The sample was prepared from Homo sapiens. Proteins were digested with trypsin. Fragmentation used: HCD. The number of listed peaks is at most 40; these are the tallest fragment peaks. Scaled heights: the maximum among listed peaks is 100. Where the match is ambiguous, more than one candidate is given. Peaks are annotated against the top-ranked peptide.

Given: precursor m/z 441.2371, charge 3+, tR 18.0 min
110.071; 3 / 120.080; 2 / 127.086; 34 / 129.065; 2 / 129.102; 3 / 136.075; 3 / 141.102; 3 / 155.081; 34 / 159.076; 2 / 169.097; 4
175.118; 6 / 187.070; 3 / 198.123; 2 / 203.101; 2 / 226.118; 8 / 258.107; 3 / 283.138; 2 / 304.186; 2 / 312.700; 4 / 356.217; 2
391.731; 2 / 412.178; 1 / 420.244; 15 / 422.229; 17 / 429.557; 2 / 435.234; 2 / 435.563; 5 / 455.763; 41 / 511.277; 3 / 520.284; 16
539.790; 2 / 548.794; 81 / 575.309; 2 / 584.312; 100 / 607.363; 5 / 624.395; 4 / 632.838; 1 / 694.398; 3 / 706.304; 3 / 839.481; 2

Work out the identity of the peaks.
175.118 is y1, 624.395 is y5, 312.700 is y5^2+, 356.217 is y6^2+, 391.731 is y7^2+, 839.481 is y8, 420.244 is y8^2+, 455.763 is y9^2+, 520.284 is y10^2+, 548.794 is y11^2+, 584.312 is y12^2+, 632.838 is y13^2+, 422.229 is y13^3+, 155.081 is b2, 226.118 is b3, 283.138 is b4, 412.178 is b5, 607.363 is y5-NH3, 304.186 is y5-NH3^2+, 694.398 is y6-NH3, 511.277 is y10-H2O^2+, 539.790 is y11-H2O^2+, 575.309 is y12-H2O^2+, 127.086 is a2, 198.123 is a3, 435.234 is p-H2O^3+, 435.563 is p-NH3^3+, 129.065 is internal AG, 141.102 is internal PA-CO, 159.076 is internal AS, 169.097 is internal PA, 187.070 is internal GE, 258.107 is internal AGE

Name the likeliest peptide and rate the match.
GPAGEAGASPPVRR
Estimated probability: 0.99